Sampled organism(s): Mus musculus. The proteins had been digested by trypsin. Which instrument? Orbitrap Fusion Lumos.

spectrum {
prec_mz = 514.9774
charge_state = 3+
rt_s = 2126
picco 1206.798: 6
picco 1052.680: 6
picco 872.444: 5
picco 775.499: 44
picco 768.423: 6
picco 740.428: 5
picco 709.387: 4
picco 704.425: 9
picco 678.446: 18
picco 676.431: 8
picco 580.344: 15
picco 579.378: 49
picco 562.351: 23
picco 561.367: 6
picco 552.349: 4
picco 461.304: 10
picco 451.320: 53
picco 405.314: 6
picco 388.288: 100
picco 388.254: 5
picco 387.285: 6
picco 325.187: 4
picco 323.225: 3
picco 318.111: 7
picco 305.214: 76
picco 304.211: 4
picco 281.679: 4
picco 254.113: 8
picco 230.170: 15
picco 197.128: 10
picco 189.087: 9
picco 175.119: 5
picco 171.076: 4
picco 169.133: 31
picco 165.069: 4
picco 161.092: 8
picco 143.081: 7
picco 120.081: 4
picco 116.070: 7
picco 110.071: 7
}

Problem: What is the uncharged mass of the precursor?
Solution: Neutral mass = 3 × (m/z − 1.00728) = 1541.910 Da.

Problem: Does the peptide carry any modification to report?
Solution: Yes. What should be reported: oxidation on M3, a TMTpro tag on K4 and a TMTpro tag on K8.

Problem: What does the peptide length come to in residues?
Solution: 8 residues long.

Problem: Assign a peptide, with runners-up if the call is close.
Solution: STM[+15.9949]K[+304.2071]PVQK[+304.2071]
How sure: 0.99

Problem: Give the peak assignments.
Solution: 305.214 is intact tag, 451.320 is y1, 579.378 is y2, 775.499 is y4, 562.351 is y2-NH3, 678.446 is y3, 704.425 is b4-CH4SO, 189.087 is b2, 161.092 is a2, 318.111 is b3-H2O, 561.367 is y2-H2O, 768.423 is b4, 740.428 is a4, 388.254 is y4 2+, 281.679 is y2-NH3 2+, 325.187 is internal PVQ, 171.076 is b2-H2O

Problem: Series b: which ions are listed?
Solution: b2 and b4.

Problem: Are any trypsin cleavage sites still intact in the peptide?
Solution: No site was missed.